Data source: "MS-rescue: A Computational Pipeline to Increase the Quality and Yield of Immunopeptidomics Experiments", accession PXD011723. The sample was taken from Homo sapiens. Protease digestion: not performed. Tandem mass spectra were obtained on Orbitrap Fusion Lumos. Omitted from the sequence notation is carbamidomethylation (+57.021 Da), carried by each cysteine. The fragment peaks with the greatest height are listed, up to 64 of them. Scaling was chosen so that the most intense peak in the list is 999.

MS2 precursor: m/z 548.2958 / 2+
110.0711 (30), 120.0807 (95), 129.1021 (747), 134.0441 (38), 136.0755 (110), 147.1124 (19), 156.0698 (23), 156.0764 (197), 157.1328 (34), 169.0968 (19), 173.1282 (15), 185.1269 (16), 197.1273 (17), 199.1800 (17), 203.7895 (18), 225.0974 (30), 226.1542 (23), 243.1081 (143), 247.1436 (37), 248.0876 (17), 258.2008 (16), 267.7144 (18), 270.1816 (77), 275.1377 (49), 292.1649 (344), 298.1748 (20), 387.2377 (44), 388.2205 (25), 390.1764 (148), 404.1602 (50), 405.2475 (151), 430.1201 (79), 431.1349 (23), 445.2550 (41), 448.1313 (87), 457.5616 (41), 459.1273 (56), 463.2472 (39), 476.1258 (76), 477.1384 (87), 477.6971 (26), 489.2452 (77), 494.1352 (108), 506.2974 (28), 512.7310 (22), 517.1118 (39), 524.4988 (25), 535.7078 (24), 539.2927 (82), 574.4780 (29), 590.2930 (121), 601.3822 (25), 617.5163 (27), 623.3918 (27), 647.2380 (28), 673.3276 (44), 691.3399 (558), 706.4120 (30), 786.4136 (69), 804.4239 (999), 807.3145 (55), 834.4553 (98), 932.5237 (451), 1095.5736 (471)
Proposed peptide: YKITTVFSH (0.99)
Mods: none
Calculated monoisotopic mass: 1094.5760 Da
Precursor error: +0.9 ppm
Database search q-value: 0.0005
Precursor neutral mass: 1094.577 Da
Matched peaks:
156.0764 y1 +H
243.1081 y2 +S
390.1764 y3 +F
489.2452 y4 +V
590.2930 y5 +T
691.3399 y6 +T
804.4239 y7 +I
932.5237 y8 +K
292.1649 b2 +YK
405.2475 b3 +I
506.2974 b4 +T
706.4120 b6 +TV
225.0974 y2-H2O
673.3276 y6-H2O
786.4136 y7-H2O
275.1377 b2-NH3
387.2377 b3-H2O
388.2205 b3-NH3
539.2927 precursor-H2O 2+
247.1436 internal VF
110.0711 imm H
120.0807 imm F
136.0755 imm Y